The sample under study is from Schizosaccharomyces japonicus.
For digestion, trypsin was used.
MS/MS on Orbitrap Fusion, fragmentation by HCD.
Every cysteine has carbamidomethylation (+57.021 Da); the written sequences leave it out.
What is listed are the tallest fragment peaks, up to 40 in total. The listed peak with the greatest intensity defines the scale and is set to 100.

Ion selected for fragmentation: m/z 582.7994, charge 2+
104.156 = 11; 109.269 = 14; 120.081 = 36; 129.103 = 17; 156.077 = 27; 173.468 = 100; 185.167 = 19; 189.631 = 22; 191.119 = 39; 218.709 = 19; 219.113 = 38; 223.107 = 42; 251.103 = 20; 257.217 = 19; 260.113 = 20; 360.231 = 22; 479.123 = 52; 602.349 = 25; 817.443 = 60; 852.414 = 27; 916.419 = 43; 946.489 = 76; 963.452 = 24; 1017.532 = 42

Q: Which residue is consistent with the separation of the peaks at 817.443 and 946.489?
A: The gap equals 129.046 and corresponds to glutamate (E), which has a residue mass of 129.043.

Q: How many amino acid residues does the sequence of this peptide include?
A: 10 residues in total.

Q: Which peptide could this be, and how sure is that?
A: FAESQELVNK
P(correct): 99%

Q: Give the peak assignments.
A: F immonium = 120.081, y1-H2O = 129.103, a2 = 191.119, b2 = 219.113, y3 = 360.231, y5 = 602.349, y7 = 817.443, y8 = 946.489, y9 = 1017.532

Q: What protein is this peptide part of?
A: TOM complex subunit Tom70 (tom70, B6K8B9), residues 337 to 346.

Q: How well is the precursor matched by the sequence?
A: We calculate m/z 582.7984, so the error is +1.7 ppm.

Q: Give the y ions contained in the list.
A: y3, y5, y7, y8 and y9.

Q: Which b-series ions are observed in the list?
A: b2.